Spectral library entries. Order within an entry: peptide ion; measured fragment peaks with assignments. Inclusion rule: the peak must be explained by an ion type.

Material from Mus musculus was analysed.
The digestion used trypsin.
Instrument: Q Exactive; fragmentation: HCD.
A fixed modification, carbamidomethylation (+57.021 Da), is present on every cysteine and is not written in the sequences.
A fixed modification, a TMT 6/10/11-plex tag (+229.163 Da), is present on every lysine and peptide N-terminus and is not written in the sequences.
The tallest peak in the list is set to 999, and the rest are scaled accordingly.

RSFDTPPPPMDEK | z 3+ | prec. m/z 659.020
102.056 ; intensité 53 "immonium E",
120.081 ; intensité 149 "immonium F",
167.118 ; intensité 74 "int PP-CO",
193.640 ; intensité 73 "b1++",
195.114 ; intensité 93 "int PP",
201.106 ; intensité 51 "int PM-CO",
229.101 ; intensité 46 "int PM",
230.171 ; intensité 886 "tag ion",
237.156 ; intensité 101 "b2++",
310.690 ; intensité 44 "b3++",
344.128 ; intensité 60 "int PMD",
359.198 ; intensité 273 "b4-H2O++",
368.203 ; intensité 999 "b4++",
376.276 ; intensité 441 "y1+",
386.271 ; intensité 59 "b1+",
409.722 ; intensité 225 "b5-H2O++",
418.727 ; intensité 126 "b5++",
424.724 ; intensité 143 "y5++",
441.181 ; intensité 88 "int PPMD",
456.278 ; intensité 143 "b2-NH3+",
458.249 ; intensité 429 "b6-H2O++",
467.254 ; intensité 353 "b6++",
473.250 ; intensité 389 "y6++",
487.307 ; intensité 114 "y2-H2O+",
505.319 ; intensité 695 "y2+",
506.775 ; intensité 92 "b7-H2O++",
515.781 ; intensité 469 "b7++",
520.256 ; intensité 117 "int PPPPM",
521.775 ; intensité 77 "y7++",
522.279 ; intensité 96 "y7++ M+1",
538.234 ; intensité 44 "int PPPMD",
564.307 ; intensité 113 "b8++",
592.379 ; intensité 24 "a3+",
603.347 ; intensité 132 "b3-NH3+",
612.832 ; intensité 48 "b9++",
620.342 ; intensité 260 "y3+",
717.389 ; intensité 76 "b4-H2O+",
718.373 ; intensité 148 "b4-NH3+",
735.400 ; intensité 326 "b4+",
751.386 ; intensité 194 "y4+",
818.436 ; intensité 139 "b5-H2O+",
848.440 ; intensité 648 "y5+",
927.482 ; intensité 64 "y6-H2O+",
945.493 ; intensité 424 "y6+",
1042.544 ; intensité 127 "y7+"
How sure: firm, 99%

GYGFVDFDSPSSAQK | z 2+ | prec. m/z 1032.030
101.071 ; intensité 49 "immonium Q",
120.081 ; intensité 130 "immonium F",
136.076 ; intensité 103 "immonium Y",
185.092 ; intensité 24 "int SP",
230.171 ; intensité 999 "tag ion",
259.197 ; intensité 31 "a1+",
269.125 ; intensité 25 "int SAQ-H2O",
287.136 ; intensité 19 "int SAQ",
287.192 ; intensité 196 "b1+",
376.276 ; intensité 423 "y1+",
422.261 ; intensité 189 "a2+",
450.256 ; intensité 165 "b2+",
487.309 ; intensité 72 "y2-NH3+",
504.335 ; intensité 128 "y2+",
507.278 ; intensité 229 "b3+",
575.373 ; intensité 95 "y3+",
626.351 ; intensité 246 "a4+",
654.346 ; intensité 274 "b4+",
662.404 ; intensité 84 "y4+",
725.422 ; intensité 22 "a5+",
749.435 ; intensité 31 "y5+",
753.418 ; intensité 91 "b5+",
846.489 ; intensité 159 "y6+",
868.441 ; intensité 390 "b6+",
915.510 ; intensité 19 "y7-H2O+",
933.523 ; intensité 287 "y7+",
1048.543 ; intensité 23 "y8+",
1130.537 ; intensité 179 "b8+",
1195.614 ; intensité 55 "y9+",
1217.567 ; intensité 23 "b9+",
1310.636 ; intensité 28 "y10+"
How sure: firm, 99%